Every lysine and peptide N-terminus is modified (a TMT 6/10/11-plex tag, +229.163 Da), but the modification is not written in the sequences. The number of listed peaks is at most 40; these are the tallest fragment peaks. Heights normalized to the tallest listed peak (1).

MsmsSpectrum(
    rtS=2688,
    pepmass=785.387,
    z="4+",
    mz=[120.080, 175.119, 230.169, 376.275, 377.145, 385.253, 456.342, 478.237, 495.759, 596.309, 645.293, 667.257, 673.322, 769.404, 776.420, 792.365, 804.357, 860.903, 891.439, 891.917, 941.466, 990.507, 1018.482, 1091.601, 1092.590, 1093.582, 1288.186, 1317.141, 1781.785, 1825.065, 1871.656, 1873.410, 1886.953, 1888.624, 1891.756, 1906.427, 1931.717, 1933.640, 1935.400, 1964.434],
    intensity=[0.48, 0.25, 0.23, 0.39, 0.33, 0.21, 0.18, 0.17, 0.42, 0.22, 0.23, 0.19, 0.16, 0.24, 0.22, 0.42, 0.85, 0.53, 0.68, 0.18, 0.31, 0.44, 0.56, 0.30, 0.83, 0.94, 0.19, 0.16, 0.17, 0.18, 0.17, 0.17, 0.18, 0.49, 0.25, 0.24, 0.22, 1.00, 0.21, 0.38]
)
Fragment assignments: y1 +K 376.275, y4 +MDF 769.404, y6 +GD 941.466, y8++ +HL 596.309, y12++ 804.357, y13++ +L 860.903, y16++ +SDI 1018.482, b4 645.293, b5 +F 792.365, b6 +V 891.439, b7 +V 990.507, internal-DNF 377.145, immonium F 120.080, cleaved tag 230.169
ID: EGDNFVVLSDILGDEDHLGDMDFK
Chance of being right: 0.90
Modifications: only the fixed ones
Elemental formula: C132[13C]8H214N30[15N]2O47S
Calculated monoisotopic mass: 3137.5269 Da
Backbone bonds with an ion: 11 of 23
Order taken from the database: E1-N4, S9-I11, G13-D16, H17-L18, G19-D20, M21-F23

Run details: TMT-labelled peptides; LC-MS/MS with Top10 HCD, isolation window 2, stepped collision energy 45, 60 min gradient. The sample was digested using trypsin. Fragmentation by HCD.